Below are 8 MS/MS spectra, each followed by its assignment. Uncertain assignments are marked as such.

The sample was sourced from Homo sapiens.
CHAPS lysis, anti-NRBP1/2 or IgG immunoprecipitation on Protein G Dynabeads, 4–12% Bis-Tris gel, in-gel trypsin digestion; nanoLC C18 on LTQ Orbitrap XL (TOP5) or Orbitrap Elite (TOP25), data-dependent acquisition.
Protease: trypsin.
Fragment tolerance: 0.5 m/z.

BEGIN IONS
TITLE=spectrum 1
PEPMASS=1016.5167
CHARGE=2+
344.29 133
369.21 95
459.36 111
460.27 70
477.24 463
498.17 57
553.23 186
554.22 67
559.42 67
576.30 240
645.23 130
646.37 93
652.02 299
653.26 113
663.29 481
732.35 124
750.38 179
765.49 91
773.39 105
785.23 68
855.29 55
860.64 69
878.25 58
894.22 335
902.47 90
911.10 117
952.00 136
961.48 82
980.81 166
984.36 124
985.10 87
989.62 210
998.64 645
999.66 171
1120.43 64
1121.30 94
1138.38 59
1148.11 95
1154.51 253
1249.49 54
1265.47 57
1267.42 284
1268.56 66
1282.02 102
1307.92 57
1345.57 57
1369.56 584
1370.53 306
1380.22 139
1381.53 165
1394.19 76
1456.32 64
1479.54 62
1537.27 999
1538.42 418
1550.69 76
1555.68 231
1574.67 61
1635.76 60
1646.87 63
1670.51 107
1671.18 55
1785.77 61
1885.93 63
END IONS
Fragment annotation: y4 (477.24), y5 +V (576.30), y6 +S (663.29), y7 +S (750.38), y8 +Q (878.25), y10 +LM(+15.99) (1138.38), y11 +E (1267.42), y13 +VL (1479.54), y14 +A (1550.69), b3 +(+26.02)-NLD (369.21), b5 +LA (553.23), b6 +V (652.02), b7 +L (765.49), b8 +E (894.22), b10 +LM(+15.99) (1154.51), b12 +QS (1369.56), b14 +SV (1555.68), b15 +D (1670.51), b17 +NT (1885.93), y6-H2O (645.23), y7-H2O (732.35), y10-H2O (1120.43), y10-NH3 (1121.30), y11-H2O (1249.49), y15-NH3 (1646.87), b9-H2O (989.62), b11-NH3 (1265.47), b5 M+1 (554.22), y11 M+1 (1268.56), b12 M+1 (1370.53)
Best candidate: (+26.02)-NLDLAVLELM(+15.99)QSSVDNTK [high]

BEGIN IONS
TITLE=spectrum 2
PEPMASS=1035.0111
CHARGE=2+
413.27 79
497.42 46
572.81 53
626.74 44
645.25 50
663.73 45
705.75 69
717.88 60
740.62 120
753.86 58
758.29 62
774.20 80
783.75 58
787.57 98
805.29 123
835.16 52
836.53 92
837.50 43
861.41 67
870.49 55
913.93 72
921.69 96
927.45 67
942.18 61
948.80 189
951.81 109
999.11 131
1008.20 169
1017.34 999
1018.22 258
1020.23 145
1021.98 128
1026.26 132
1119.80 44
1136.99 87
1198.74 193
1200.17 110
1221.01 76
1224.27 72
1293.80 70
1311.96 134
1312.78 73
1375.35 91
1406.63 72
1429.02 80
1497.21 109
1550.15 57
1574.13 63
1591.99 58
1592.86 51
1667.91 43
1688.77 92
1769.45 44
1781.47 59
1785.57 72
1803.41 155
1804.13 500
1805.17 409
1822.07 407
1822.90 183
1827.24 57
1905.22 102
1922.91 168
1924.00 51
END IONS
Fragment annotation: y8 (948.80), y10 +YS (1198.74), y11 +L (1311.96), y13 +NA (1497.21), y15(2+) +TA (835.16), y17 +SA (1827.24), b15 (1591.99), b17 +DD (1822.07), b18 +T (1922.91), y11-H2O (1293.80), y14-H2O (1550.15), b8-H2O (740.62), b15-H2O (1574.13), b17-H2O (1804.13), b18-H2O (1905.22), p-H2O(2+) (1026.26), y11 M+1 (1312.78), b15 M+1 (1592.86), b17-H2O M+1 (1805.17), b17 M+1 (1822.90), b18 M+1 (1924.00)
Best candidate: (+42.01)-LSSATANALYSSNLRDDTK [high]

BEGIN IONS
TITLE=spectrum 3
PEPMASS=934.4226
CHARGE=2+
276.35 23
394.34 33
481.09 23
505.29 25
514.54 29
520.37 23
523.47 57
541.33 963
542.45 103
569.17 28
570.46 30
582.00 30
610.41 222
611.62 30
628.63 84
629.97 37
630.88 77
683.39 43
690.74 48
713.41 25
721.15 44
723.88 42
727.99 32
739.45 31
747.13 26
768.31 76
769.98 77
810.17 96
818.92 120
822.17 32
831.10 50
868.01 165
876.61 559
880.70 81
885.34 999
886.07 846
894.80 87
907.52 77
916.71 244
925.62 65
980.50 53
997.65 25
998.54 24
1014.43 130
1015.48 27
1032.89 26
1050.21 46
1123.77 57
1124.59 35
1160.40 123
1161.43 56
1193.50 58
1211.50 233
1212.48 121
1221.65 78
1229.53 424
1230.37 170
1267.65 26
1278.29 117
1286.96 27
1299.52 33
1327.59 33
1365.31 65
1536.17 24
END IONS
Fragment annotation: y5 (541.33), y9 (980.50), y12 +PGS (1221.65), y13 +G (1278.29), y14(2+) +S (683.39), y16(2+) +GL (768.31), y17(2+) +T (818.92), b13 (1160.40), b14 +S(+79.97) (1327.59), y6-H3PO4 (610.41), y14-H3PO4 (1267.65), y17-H3PO4(2+) (769.98), y17-H2O(2+) (810.17), b12-H2O (1014.43), b14-H3PO4 (1229.53), a14 (1299.52), p-H3PO4(2+) (885.34), y5 M+1 (542.45), b12-H2O M+1 (1015.48), b13 M+1 (1161.43), b14-H3PO4 M+1 (1230.37)
Best candidate: AC(+57.02)TGLSGPGSGSKS(+79.97)PPATR [high]

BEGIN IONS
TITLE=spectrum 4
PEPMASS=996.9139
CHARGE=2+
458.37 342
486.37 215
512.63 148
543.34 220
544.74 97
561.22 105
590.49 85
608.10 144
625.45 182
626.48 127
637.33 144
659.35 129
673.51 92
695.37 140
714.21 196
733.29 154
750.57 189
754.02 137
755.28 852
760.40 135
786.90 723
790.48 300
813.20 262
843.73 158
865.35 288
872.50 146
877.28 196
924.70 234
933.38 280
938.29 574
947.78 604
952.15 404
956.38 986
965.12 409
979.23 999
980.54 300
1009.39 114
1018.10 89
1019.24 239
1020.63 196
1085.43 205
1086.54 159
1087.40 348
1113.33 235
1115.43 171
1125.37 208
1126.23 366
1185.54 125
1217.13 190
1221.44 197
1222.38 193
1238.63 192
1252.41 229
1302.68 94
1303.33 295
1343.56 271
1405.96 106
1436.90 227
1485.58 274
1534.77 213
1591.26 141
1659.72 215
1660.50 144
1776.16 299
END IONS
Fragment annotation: -
Best candidate: none found

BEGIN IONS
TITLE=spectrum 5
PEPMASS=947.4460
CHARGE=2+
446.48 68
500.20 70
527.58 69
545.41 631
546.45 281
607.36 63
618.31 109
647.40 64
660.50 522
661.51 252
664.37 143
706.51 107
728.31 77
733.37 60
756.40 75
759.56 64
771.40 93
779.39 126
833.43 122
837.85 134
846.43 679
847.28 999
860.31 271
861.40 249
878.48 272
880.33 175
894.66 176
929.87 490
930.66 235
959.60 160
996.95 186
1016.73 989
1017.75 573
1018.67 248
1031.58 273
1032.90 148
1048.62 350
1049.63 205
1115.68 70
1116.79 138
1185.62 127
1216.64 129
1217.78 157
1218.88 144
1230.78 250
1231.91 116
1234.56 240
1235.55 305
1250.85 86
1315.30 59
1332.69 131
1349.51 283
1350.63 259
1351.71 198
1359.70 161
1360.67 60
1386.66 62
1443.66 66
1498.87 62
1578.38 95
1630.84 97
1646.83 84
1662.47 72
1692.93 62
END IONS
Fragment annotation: y5 (545.41), y6 +D (660.50), y7 +W (846.43), y8 +L (959.60), y9 +G (1016.73), y10 +V (1115.68), y11 +D (1230.78), y12 +E (1359.70), b5 (664.37), b6 +D (779.39), b7 +V (878.48), b9 +GL (1048.62), b10 +W (1234.56), b11 +D (1349.51), b14 +PSL (1646.83), y5-H2O (527.58), b5-NH3 (647.40), b7-H2O (860.31), b9-NH3 (1031.58), b10-H2O (1216.64), b11-NH3 (1332.69), y5 M+1 (546.45), y6 M+1 (661.51), y9 M+1 (1017.75), b9 M+1 (1049.63), y11 M+1 (1231.91), b11 M+1 (1350.63), y12 M+1 (1360.67)
Best candidate: NTTW(+31.99)EDVGLWDPSLTK [high]

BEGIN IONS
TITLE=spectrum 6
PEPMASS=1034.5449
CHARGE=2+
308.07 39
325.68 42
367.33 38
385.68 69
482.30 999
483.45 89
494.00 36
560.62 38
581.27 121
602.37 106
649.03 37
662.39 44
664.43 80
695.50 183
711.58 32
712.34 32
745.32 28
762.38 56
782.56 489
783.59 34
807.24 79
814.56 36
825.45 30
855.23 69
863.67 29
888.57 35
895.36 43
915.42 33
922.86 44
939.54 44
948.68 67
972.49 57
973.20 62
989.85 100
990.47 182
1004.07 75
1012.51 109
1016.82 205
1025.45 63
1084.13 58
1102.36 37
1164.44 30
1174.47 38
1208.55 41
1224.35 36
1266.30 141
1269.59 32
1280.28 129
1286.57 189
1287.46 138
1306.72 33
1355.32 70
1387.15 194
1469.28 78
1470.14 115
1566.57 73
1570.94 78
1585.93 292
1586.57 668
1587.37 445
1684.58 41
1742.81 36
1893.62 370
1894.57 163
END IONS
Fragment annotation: y4 (482.30), y5 +V (581.27), y6 +N (695.50), y7 +S (782.56), y8 +L (895.36), y12 (1306.72), y16(2+) (863.67), b7 (762.38), b10 +VLQ (1102.36), b12 +AL (1286.57), b15 +SNV (1586.57), b18 +PPL (1893.62), y3-H2O (367.33), y9-H2O (948.68), b7-NH3 (745.32), b12-NH3 (1269.59), p-H2O(2+) (1025.45), y4 M+1 (483.45), y7 M+1 (783.59), b12 M+1 (1287.46), b15 M+1 (1587.37), b18 M+1 (1894.57)
Best candidate: (+42.01)-ANDYANAVLQALSNVPPLR [high]

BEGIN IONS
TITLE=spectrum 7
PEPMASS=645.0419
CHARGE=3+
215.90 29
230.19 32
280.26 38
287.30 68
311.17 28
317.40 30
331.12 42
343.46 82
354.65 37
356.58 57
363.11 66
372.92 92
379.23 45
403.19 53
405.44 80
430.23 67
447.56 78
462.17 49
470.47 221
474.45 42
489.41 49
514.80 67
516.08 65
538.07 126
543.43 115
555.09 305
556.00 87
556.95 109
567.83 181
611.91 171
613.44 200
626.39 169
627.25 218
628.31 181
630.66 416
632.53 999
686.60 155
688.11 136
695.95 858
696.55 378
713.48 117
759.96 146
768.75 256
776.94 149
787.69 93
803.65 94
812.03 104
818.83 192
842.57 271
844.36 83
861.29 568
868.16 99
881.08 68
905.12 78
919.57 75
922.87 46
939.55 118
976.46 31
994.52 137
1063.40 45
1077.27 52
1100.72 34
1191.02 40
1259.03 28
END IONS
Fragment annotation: y6 (686.60), y8 +VG (842.57), y9 +P (939.55), y9(2+) (470.47), y13(2+) (695.95), y15(2+) +GA (759.96), y16(2+) +S (803.65), y17(2+) +D (861.29), b6 (543.43), b10 (994.52)
Best candidate: VLDSGAPIKIPVGPE(+14.02)TLGR [moderate]; VLDSGAPIKIPVGPETLGR(+14.02) [very low]
Too few site-determining ions to place the modification firmly.

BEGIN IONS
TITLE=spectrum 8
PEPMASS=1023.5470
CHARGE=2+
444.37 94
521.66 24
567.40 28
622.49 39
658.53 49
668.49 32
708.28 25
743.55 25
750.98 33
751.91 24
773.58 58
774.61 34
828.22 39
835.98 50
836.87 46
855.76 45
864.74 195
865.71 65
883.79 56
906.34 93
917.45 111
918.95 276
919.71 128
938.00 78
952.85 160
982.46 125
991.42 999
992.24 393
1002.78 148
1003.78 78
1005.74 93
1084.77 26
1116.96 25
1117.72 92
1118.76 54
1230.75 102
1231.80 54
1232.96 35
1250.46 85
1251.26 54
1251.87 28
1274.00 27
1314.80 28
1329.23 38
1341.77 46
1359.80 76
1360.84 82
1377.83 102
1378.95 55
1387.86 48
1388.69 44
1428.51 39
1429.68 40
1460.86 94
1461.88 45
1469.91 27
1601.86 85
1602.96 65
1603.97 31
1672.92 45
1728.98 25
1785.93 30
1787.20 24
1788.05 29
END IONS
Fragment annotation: y4 (444.37), y7 +DVD (773.58), y9 +TK (1002.78), y10 +D (1117.72), y11 +L (1230.75), y13 +TE (1460.86), y15(2+) +PL (835.98), y16(2+) +G (864.74), y17(2+) +M(+15.99) (938.00), b13 (1387.86), b15 +VD (1601.86), b16 +A (1672.92), b17 +L (1785.93), y12-H2O (1341.77), b6-H2O (567.40), b7-H2O (668.49), b14-NH3 (1469.91), y7 M+1 (774.61), y9 M+1 (1003.78), y10 M+1 (1118.76), y11 M+1 (1231.80), b13 M+1 (1388.69), y13 M+1 (1461.88), b15 M+1 (1602.96)
Best candidate: GLM(+15.99)GPLTELDTKDVDALLK at M+1 [very high]